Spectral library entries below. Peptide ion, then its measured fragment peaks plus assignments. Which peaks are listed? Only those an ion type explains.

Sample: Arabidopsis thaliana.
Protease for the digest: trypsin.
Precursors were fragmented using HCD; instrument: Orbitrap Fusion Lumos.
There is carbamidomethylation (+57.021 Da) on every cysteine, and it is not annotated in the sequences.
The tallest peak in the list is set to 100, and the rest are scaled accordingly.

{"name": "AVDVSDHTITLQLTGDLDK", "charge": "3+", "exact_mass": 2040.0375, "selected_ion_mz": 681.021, "peaks": [[110.071,15.5,"imm H"],[129.102,38.2,"y1-H2O+"],[143.117,100.0,"a2+"],[147.112,19.3,"y1+"],[171.112,47.5,"b2+"],[187.107,15.5,"internal VS"],[187.143,13.3,"internal TI-CO"],[197.128,10.1,"internal TI-H2O"],[215.103,11.8,"internal VD"],[215.138,13.9,"internal TI"],[242.149,11.4,"internal LQ"],[262.140,25.1,"y2+"],[286.139,31.2,"b3+"],[375.224,27.6,"y3+"],[387.190,11.3,"internal LTGD"],[547.273,26.7,"y5+"],[648.319,70.7,"y6+"],[761.403,56.8,"y7+"],[825.374,17.8,"b8+"],[872.438,28.9,"y8-NH3+"],[889.466,21.1,"y8+"],[890.453,11.0,"b17++"],[927.466,20.5,"y17-NH3++"],[935.970,17.3,"y17++"],[938.464,13.7,"b9+"],[1021.492,39.9,"b10-H2O+"],[1039.505,25.7,"b10+"],[1103.583,20.7,"y10+"],[1134.573,21.8,"b11-H2O+"]]}
P(correct): 0.99

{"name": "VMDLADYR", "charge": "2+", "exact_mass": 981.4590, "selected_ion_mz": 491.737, "peaks": [[136.076,9.8,"imm Y"],[175.119,18.0,"y1+"],[203.121,66.9,"a2+"],[231.117,11.9,"b2+"],[321.157,7.0,"y2-NH3+"],[338.183,100.0,"y2+"],[346.143,18.6,"b3+"],[524.247,18.0,"y4+"],[637.333,35.9,"y5+"],[752.358,75.5,"y6+"],[883.396,30.3,"y7+"]]}
P(correct): 0.99

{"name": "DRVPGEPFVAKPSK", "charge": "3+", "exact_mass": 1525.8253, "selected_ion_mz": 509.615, "peaks": [[129.101,100.0,"y1-H2O+"],[147.112,16.6,"y1+"],[255.108,19.6,"b2-NH3+"],[331.196,34.6,"y3+"],[437.261,17.1,"y8++"],[525.275,28.5,"b5+"],[530.324,20.5,"y5+"],[629.394,28.8,"y6+"],[654.317,82.7,"b6+"],[776.463,17.4,"y7+"],[898.436,16.0,"b8+"]]}
P(correct): 0.99

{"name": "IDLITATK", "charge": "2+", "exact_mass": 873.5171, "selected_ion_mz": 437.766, "peaks": [[129.102,75.9,"y1-H2O+"],[130.086,40.1,"y1-NH3+"],[147.112,64.7,"y1+"],[201.123,100.0,"a2+"],[229.118,42.9,"b2+"],[248.160,49.3,"y2+"],[420.248,95.2,"y4+"],[533.325,28.6,"y5+"],[646.413,45.1,"y6+"],[761.436,43.1,"y7+"]]}
P(correct): 0.99